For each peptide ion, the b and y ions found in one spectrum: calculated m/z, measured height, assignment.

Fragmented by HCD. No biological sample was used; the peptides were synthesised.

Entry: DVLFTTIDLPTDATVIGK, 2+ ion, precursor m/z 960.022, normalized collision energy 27
- 204.1343: 20 "y2"
- 317.2183: 17 "y3"
- 328.1867: 29 "b3"
- 475.2551: 10 "b4"
- 804.4462: 10 "y8"
- 901.4989: 100 "y9"
- 902.5088: 24 "y17(2+)"
- 905.4615: 11 "b8"
- 1014.5830: 38 "y10"
- 1129.6100: 79 "y11"
- 1242.6940: 37 "y12"
- 1343.7417: 37 "y13"
- 1444.7893: 28 "y14"

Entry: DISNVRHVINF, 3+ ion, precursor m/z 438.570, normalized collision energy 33
- 166.0863: 100 "y1"
- 229.1183: 15 "b2"
- 280.1292: 18 "y2"
- 315.1739: 1 "y5(2+)"
- 316.1503: 2 "b3"
- 393.2133: 1 "y3"
- 393.2245: 1 "y6(2+)"
- 411.7145: 25 "b7(2+)"
- 461.2487: 62 "b8(2+)"
- 499.7802: 1 "y8(2+)"
- 517.7907: 10 "b9(2+)"
- 529.2617: 1 "b5"
- 543.2961: 10 "y9(2+)"
- 574.8122: 4 "b10(2+)"
- 685.3628: 8 "b6"
- 785.4417: 2 "y6"
- 822.4217: 21 "b7"
- 884.5101: 1 "y7"
- 921.4901: 16 "b8"

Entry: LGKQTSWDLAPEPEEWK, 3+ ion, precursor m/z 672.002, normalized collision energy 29
- 147.1128: 3 "y1"
- 171.1128: 1 "b2"
- 299.2078: 1 "b3"
- 333.1921: 11 "y2"
- 344.6687: 2 "y5(2+)"
- 401.2163: 1 "b7(2+)"
- 427.2664: 2 "b4"
- 457.7163: 46 "y7(2+)"
- 458.7298: 27 "b8(2+)"
- 462.2347: 3 "y3"
- 493.2349: 5 "y8(2+)"
- 515.2719: 9 "b9(2+)"
- 528.3140: 3 "b5"
- 550.7904: 2 "b10(2+)"
- 591.2773: 1 "y4"
- 615.3461: 4 "b6"
- 663.8381: 1 "b12(2+)"
- 688.3301: 61 "y5"
- 801.4254: 3 "b7"
- 817.3727: 6 "y6"
- 914.4254: 100 "y7"
- 916.4523: 28 "b8"
- 950.9574: 1 "y16(2+)"
- 985.4625: 11 "y8"
- 1029.5364: 6 "b9"
- 1098.5466: 3 "y9"
- 1100.5735: 12 "b10"
- 1213.5735: 1 "y10"

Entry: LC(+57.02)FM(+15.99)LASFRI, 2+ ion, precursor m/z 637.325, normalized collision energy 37
- 132.1019: 3 "y1"
- 274.1220: 61 "b2"
- 288.2030: 11 "y2"
- 421.1904: 14 "b3"
- 435.2714: 11 "y3"
- 522.3035: 43 "y4"
- 568.2258: 7 "b4"
- 593.3406: 100 "y5"
- 706.4246: 87 "y6"
- 853.4600: 26 "y7"
- 1000.5284: 26 "y8"
- 1160.5591: 2 "y9"

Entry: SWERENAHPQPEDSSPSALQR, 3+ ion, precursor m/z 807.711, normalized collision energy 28
- 175.1190: 4 "y1"
- 274.1186: 2 "b2"
- 303.1775: 1 "y2"
- 505.7256: 22 "b8(2+)"
- 554.2520: 7 "b9(2+)"
- 559.2623: 1 "b4"
- 574.3307: 1 "y5"
- 593.7886: 29 "y11(2+)"
- 618.2812: 100 "b10(2+)"
- 666.8076: 1 "b11(2+)"
- 671.3835: 12 "y6"
- 688.3049: 1 "b5"
- 706.3442: 69 "y13(2+)"
- 731.3289: 8 "b12(2+)"
- 758.4155: 4 "y7"
- 774.8737: 6 "y14(2+)"
- 788.8424: 16 "b13(2+)"
- 832.3584: 1 "b14(2+)"
- 845.4476: 18 "y8"
- 873.3849: 11 "b7"
- 875.8745: 3 "b15(2+)"
- 960.4745: 8 "y9"
- 1003.4354: 1 "b18(2+)"
- 1010.4438: 90 "b8"
- 1059.9774: 2 "b19(2+)"
- 1089.5171: 3 "y10"
- 1186.5698: 94 "y11"
- 1235.5552: 6 "b10"
- 1314.6284: 1 "y12"
- 1411.6812: 5 "y13"

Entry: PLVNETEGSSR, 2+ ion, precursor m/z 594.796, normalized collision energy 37
- 175.1190: 22 "y1"
- 211.1441: 100 "b2"
- 262.1510: 4 "y2"
- 268.1272: 4 "y5(2+)"
- 310.2125: 12 "b3"
- 406.2045: 26 "y4"
- 424.2554: 4 "b4"
- 535.2471: 13 "y5"
- 636.2947: 41 "y6"
- 765.3373: 23 "y7"
- 840.4098: 27 "b8"
- 879.3802: 92 "y8"
- 978.4487: 96 "y9"
- 1091.5327: 33 "y10"

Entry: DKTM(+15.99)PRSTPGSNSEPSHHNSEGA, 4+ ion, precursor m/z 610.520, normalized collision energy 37
- 147.0764: 100 "y2"
- 244.1292: 45 "b2"
- 459.2139: 45 "b13(3+)"
- 467.2266: 32 "b8(2+)"
- 468.2019: 27 "y9(2+)"
- 544.2637: 39 "b10(2+)"
- 587.7797: 46 "b11(2+)"
- 614.2529: 24 "y6"
- 644.8011: 69 "b12(2+)"
- 688.3171: 26 "b13(2+)"
- 935.3966: 73 "y9"

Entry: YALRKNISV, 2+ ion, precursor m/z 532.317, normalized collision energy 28
- 118.0863: 9 "y1"
- 205.1183: 67 "y2"
- 235.1077: 41 "b2"
- 316.6976: 2 "b5(2+)"
- 318.2024: 5 "y3"
- 348.1918: 3 "b3"
- 373.7190: 30 "b6(2+)"
- 415.2664: 17 "y7(2+)"
- 430.2610: 100 "b7(2+)"
- 432.2453: 1 "y4"
- 450.7849: 40 "y8(2+)"
- 473.7771: 96 "b8(2+)"
- 504.2929: 12 "b4"
- 560.3402: 5 "y5"
- 632.3879: 19 "b5"
- 716.4413: 8 "y6"
- 746.4308: 27 "b6"
- 829.5254: 21 "y7"
- 859.5148: 35 "b7"
- 900.5625: 8 "y8"
- 946.5469: 4 "b8"